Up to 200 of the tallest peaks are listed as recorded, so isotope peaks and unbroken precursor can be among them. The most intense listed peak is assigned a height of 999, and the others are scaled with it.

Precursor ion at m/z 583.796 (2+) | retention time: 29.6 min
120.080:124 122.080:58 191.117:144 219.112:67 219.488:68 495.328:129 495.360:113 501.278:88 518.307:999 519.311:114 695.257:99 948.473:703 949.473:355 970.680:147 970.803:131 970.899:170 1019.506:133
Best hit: FASDLDPFVR
Confidence: strong
Formula: C54H79N13O16
Calculated mass: 1165.5768 Da
Cleavages seen: 3 of 9
Protein: Beta adaptin (SS50377_16525, V6LGQ5)
Location: 123-132
Protein's organism: Spironucleus salmonicida
Neutral mass: 1165.577 Da
Peak assignments: 518.307 y4, 948.473 y8, 949.473 y8 iso1, 191.117 a2, 1019.506 y9, 120.080 immonium F, 519.311 y4 iso1, 501.278 y4-17, 219.112 b2

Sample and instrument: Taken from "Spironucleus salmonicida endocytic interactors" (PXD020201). The sample under study is from Spironucleus salmonicida. Sample details: extract: native anti-HA co-immunoprecipitation eluate. Protein digestion was performed with trypsin. Instrument for these spectra: Orbitrap Fusion Lumos.